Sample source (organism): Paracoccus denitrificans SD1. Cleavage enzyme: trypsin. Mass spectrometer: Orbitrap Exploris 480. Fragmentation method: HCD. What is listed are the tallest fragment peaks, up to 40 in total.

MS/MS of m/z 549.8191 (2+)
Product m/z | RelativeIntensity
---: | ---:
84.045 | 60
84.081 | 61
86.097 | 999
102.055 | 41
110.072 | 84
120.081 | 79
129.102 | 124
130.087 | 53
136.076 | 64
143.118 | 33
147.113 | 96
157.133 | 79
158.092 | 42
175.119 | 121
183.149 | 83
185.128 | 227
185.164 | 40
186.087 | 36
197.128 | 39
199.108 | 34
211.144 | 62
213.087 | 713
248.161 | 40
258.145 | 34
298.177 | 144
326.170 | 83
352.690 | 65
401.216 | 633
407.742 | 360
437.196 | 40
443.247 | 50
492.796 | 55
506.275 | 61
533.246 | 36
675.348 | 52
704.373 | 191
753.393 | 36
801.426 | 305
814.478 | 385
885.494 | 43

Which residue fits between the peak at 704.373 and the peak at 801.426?
For a gap of 97.053, the match is proline (P), with residue mass 97.053.

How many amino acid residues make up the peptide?
Residues: 10.

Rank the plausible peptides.
LALPPTPYAR
Assignment confidence: 0.99

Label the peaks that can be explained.
86.097,Imm-L/I
401.216,y7++
801.426,y7
185.128,b2
704.373,y6
175.119,y1
183.149,internal-LP-CO
157.133,a2
352.690,y6++
136.076,Imm-Y
211.144,internal-LP
506.275,y4
158.092,y1-NH3
199.108,internal-PT